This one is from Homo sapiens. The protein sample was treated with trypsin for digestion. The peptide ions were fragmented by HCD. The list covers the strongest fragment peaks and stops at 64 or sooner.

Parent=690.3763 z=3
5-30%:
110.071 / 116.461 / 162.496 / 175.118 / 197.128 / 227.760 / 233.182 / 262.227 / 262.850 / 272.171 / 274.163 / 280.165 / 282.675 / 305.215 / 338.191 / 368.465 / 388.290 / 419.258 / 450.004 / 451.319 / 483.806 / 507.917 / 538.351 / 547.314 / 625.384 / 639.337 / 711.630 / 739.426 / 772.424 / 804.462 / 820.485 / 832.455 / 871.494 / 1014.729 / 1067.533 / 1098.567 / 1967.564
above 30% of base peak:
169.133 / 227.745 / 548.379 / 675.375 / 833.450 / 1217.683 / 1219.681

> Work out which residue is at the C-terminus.
It is lysine (K).

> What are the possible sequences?
1. (tmtpro)-NQQPVTTEQNSSK(tmtpro), probability 99%

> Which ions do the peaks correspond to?
305.22: intact tag
419.26: b1
451.32: y1
538.35: y2
547.31: b2
625.38: y3
675.38: b3
739.43: y4
772.42: b4
871.49: b5

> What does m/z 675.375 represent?
For m/z 675.375, the assignment is b3: the first 3 residues (NQQ), charge 1+.

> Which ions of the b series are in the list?
b1, b2, b3, b4 and b5.